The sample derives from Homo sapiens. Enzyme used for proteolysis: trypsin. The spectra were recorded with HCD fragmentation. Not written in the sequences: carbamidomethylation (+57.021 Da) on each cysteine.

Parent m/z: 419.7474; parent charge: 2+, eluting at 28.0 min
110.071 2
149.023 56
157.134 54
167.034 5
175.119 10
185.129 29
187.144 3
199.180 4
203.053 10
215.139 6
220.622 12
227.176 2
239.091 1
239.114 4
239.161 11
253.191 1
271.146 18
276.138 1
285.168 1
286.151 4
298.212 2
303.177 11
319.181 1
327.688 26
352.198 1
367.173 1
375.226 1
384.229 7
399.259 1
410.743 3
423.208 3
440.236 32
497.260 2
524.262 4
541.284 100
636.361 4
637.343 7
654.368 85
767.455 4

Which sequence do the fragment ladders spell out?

The precursor is at m/z 419.7474, its charge is 2+, and its neutral mass is 837.480 Da.

y series, read from the C-terminus, beginning at water plus a proton (19.018):
y1 175.119: +156.101 = R
y2 303.177: +128.058 = Q
y3 440.236: +137.059 = H
y4 541.284: +101.048 = T
y5 654.368: +113.084 = L/I
y6 767.455: +113.087 = L/I
Gap from the last y ion to MH+: 71.03 = A

The b-ion series, read from the N-terminus, with a start of 1.007 (one proton):
b2 185.129: +184.122 = maybe A + L/I; order not shown
b3 298.212: +113.083 = L/I
b4 399.259: +101.047 = T
Interval from the last b ion to the full peptide (MH+ less H2O): 421.22 = unidentified residues

The matching sequence is ALITHQR, which has a calculated mass of 837.482 Da. Caveat: nothing in these steps tells L from I.

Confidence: 0.99
Explained peaks: {"imm(H)": 110.071, "a2": 157.134, "y1": 175.119, "b2": 185.129, "internal IT-CO": 187.144, "internal LI-CO": 199.180, "internal IT": 215.139, "internal LI": 227.176, "internal TH": 239.114, "y4^2+": 271.146, "y2-H2O": 285.168, "y2-NH3": 286.151, "b3": 298.212, "y2": 303.177, "y5^2+": 327.688, "internal ITH": 352.198, "internal THQ": 367.173, "y6-H2O^2+": 375.226, "y6^2+": 384.229, "b4": 399.259, "parent-H2O^2+": 410.743, "y3-NH3": 423.208, "y3": 440.236, "y4-NH3": 524.262, "y4": 541.284, "y5-H2O": 636.361, "y5-NH3": 637.343, "y5": 654.368, "y6": 767.455}